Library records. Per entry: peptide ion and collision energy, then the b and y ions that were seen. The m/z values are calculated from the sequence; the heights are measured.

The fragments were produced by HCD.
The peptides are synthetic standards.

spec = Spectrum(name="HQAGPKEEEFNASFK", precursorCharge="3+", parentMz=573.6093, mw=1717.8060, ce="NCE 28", msms=[(147.113,0.27,"y1"),(266.125,0.53,"b2"),(294.181,0.22,"y2"),(310.169,0.10,"b6^2+"),(337.162,0.12,"b3"),(357.184,0.02,"y6^2+"),(374.690,0.29,"b7^2+"),(381.213,0.16,"y3"),(394.183,0.35,"b4"),(439.212,0.22,"b8^2+"),(452.250,0.14,"y4"),(486.227,0.02,"y8^2+"),(491.236,0.14,"b5"),(503.733,0.18,"b9^2+"),(550.748,0.02,"y9^2+"),(566.293,0.22,"y5"),(577.267,0.10,"b10^2+"),(614.796,0.04,"y10^2+"),(619.331,0.16,"b6"),(634.289,0.08,"b11^2+"),(663.322,0.12,"y11^2+"),(669.807,0.10,"b12^2+"),(691.833,0.18,"y12^2+"),(713.362,0.45,"y6"),(727.352,1.00,"y13^2+"),(748.374,0.04,"b7"),(786.857,0.06,"b14^2+"),(791.381,0.65,"y14^2+"),(842.404,0.33,"y7"),(971.447,0.37,"y8"),(1006.459,0.02,"b9"),(1100.490,0.27,"y9")])

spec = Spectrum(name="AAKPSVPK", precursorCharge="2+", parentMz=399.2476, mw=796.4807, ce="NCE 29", msms=[(143.081,0.09,"b2"),(147.113,0.19,"y1"),(244.166,1.00,"y2"),(264.163,0.03,"y5^2+"),(271.176,0.01,"b3"),(328.211,0.19,"y6^2+"),(343.234,0.05,"y3"),(363.729,0.08,"y7^2+"),(368.229,0.04,"b4"),(430.266,0.05,"y4"),(455.261,0.01,"b5"),(527.319,0.88,"y5"),(554.330,0.31,"b6"),(651.382,0.01,"b7"),(655.414,0.19,"y6"),(726.451,0.05,"y7")])

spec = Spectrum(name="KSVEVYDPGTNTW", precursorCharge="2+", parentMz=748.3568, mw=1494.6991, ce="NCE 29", msms=[(205.097,0.39,"y1"),(216.134,0.05,"b2"),(306.145,0.51,"y2"),(315.203,0.09,"b3"),(420.188,0.04,"y3"),(444.245,0.16,"b4"),(459.732,0.01,"b8^2+"),(488.243,0.02,"b9^2+"),(521.235,0.02,"y4"),(538.767,0.02,"b10^2+"),(543.314,0.37,"b5"),(595.788,0.01,"b11^2+"),(646.312,0.15,"b12^2+"),(675.310,0.58,"y6"),(706.377,0.29,"b6"),(790.337,0.09,"y7"),(821.404,1.00,"b7"),(953.400,0.01,"y8"),(975.478,0.13,"b9"),(1076.526,0.19,"b10"),(1190.569,0.14,"b11"),(1291.616,0.09,"b12")])

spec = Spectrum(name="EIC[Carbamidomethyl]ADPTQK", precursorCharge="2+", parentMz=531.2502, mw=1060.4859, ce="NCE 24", msms=[(147.113,0.15,"y1"),(243.134,0.18,"b2"),(275.171,0.04,"y2"),(330.172,0.02,"y6^2+"),(376.219,0.05,"y3"),(403.165,0.07,"b3"),(410.187,1.00,"y7^2+"),(466.729,0.07,"y8^2+"),(473.272,0.80,"y4"),(588.299,0.49,"y5"),(589.229,0.02,"b5"),(659.336,0.65,"y6"),(819.367,0.87,"y7")])

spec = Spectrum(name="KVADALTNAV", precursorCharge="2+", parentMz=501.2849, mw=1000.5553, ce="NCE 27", msms=[(118.086,0.46,"y1"),(189.123,0.72,"y2"),(228.171,0.07,"b2"),(299.208,0.10,"b3"),(303.166,0.14,"y3"),(350.205,0.07,"b7^2+"),(404.214,0.13,"y4"),(407.227,0.19,"b8^2+"),(414.235,0.15,"b4"),(442.745,0.52,"b9^2+"),(485.272,0.27,"b5"),(598.356,0.74,"b6"),(699.404,0.40,"b7"),(813.446,1.00,"b8"),(884.484,0.54,"b9")])

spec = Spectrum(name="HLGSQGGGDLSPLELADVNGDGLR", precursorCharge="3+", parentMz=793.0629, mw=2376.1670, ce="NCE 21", msms=[(175.119,0.09,"y1"),(288.203,0.03,"y2"),(345.224,0.09,"y3"),(460.251,0.06,"y4"),(461.723,0.06,"b10^2+"),(505.239,0.19,"b11^2+"),(515.270,0.12,"y10^2+"),(517.273,0.22,"y5"),(553.765,0.12,"b12^2+"),(579.791,0.06,"y11^2+"),(580.284,0.06,"b6"),(610.307,0.22,"b13^2+"),(631.316,0.50,"y6"),(674.828,0.88,"b14^2+"),(684.859,0.59,"y13^2+"),(728.376,0.06,"y14^2+"),(730.384,0.25,"y7"),(731.370,0.84,"b15^2+"),(766.889,0.50,"b16^2+"),(809.354,0.12,"b9"),(824.402,0.31,"b17^2+"),(845.411,0.84,"y8"),(873.936,0.16,"b18^2+"),(916.448,0.78,"y9"),(922.438,0.28,"b10"),(930.958,0.06,"b19^2+"),(959.469,0.06,"b20^2+"),(1009.470,1.00,"b11"),(1029.532,0.31,"y10"),(1045.493,0.03,"b22^2+"),(1158.575,0.19,"y11"),(1219.607,0.12,"b13"),(1348.649,0.22,"b14"),(1368.712,0.16,"y13")])

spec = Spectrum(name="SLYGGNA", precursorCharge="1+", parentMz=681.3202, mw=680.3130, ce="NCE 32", msms=[(201.123,1.00,"b2"),(204.098,0.53,"y2"),(261.119,0.21,"y3"),(318.141,0.47,"y4"),(421.208,0.16,"b4"),(478.230,0.14,"b5"),(481.204,0.81,"y5"),(592.273,0.07,"b6")])

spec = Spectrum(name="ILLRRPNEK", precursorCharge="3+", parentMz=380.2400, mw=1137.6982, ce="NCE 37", msms=[(147.113,0.63,"y1"),(227.175,0.41,"b2"),(276.155,0.12,"y2"),(322.180,0.10,"y5^2+"),(326.734,0.13,"b5^2+"),(375.261,0.03,"b6^2+"),(390.198,0.08,"y3"),(432.282,0.34,"b7^2+"),(456.772,0.30,"y7^2+"),(487.251,0.17,"y4"),(496.361,0.04,"b4"),(496.804,0.19,"b8^2+"),(513.314,1.00,"y8^2+"),(643.352,0.09,"y5")])